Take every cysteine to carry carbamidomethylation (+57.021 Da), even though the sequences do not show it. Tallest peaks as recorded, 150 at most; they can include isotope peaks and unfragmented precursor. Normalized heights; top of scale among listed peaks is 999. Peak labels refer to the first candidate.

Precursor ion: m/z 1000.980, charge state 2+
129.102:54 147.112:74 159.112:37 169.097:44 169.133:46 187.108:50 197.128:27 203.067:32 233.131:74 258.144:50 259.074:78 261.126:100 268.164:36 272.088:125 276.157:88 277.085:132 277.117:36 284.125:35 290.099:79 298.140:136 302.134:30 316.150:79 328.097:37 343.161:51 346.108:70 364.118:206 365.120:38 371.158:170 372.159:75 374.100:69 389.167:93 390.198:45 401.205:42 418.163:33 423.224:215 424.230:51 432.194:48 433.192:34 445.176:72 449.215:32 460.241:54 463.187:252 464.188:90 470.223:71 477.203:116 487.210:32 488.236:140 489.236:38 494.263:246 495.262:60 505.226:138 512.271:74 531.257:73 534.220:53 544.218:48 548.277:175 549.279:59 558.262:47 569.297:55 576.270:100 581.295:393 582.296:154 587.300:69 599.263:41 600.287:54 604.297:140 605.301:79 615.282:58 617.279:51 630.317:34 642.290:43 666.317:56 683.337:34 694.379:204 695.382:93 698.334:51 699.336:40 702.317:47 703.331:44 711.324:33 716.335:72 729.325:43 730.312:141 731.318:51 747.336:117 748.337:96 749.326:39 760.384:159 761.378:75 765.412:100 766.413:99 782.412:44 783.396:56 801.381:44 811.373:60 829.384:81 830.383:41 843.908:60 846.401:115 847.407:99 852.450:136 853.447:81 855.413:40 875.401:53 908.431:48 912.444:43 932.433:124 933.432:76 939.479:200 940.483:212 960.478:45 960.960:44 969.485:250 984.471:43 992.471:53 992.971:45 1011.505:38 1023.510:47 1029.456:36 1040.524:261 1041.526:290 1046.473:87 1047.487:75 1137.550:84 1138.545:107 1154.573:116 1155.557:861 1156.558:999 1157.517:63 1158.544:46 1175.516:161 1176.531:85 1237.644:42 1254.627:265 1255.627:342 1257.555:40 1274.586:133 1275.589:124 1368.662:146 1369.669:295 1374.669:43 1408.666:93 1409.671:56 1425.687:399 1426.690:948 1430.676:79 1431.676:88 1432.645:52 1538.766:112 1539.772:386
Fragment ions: 129.102 y1-H2O | 147.112 y1 | 159.112 a2 | 169.097 b2-H2O | 187.108 b2 | 258.144 y2-H2O | 276.157 y2 | 298.140 b3-H2O | 316.150 b3 | 346.108 internal-SEM(ox)-H2O | 364.118 internal-SEM(ox) | 365.120 internal-SEM(ox) M+1 | 423.224 y3 | 424.230 y3 M+1 | 432.194 internal-M(ox)LGN | 445.176 b4-H2O | 463.187 b4 | 464.188 b4 M+1 | 477.203 internal-SEM(ox)L | 494.263 y4 | 495.262 y4 M+1 | 512.271 b5-CH4SO | 548.277 a5 | 549.279 a5 M+1 | 558.262 b5-H2O | 569.297 b6-CH4SO | 576.270 b5 | 581.295 y5 | 582.296 y5 M+1 | 615.282 b6-H2O | 683.337 b7-CH4SO | 694.379 y6 | 695.382 y6 M+1 | 729.325 b7-H2O | 730.312 b7-NH3 | 731.318 b7-NH3 M+1 | 747.336 b7 | 748.337 b7 M+1 | 765.412 y7 | 766.413 y7 M+1 | 829.384 b8-NH3 | 830.383 b8-NH3 M+1 | 846.401 b8 | 847.407 b8 M+1 | 852.450 y8 | 853.447 y8 M+1 | 939.479 y9 | 940.483 y9 M+1 | 992.471 p-NH3++ | 992.971 p-NH3++ M+1 | 1023.510 y10-NH3 | 1040.524 y10 | 1041.526 y10 M+1 | 1137.550 y11-H2O | 1138.545 y11-NH3 | 1155.557 y11 | 1156.558 y11 M+1 | 1254.627 y12 | 1255.627 y12 M+1 | 1368.662 y13 | 1408.666 y14-NH3 | 1409.671 y14-NH3 M+1 | 1425.687 y14 | 1538.766 y15
Call: VSEM(ox)LGNVN(deam)TSSALSAFEK [near certain]
Molecular formula: C84H137N21O33S
Backbone bonds with an ion: 17 of 18
Taxon: Pisum sativum

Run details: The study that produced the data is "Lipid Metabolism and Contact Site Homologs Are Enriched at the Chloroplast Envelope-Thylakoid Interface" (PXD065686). Sample organism: Lathyrus oleraceus. The sample: material: chloroplast membrane fraction; extract: sucrose gradient membrane fraction, in-gel tryptic digest. Protease used: trypsin. Analysis was carried out on Orbitrap Eclipse.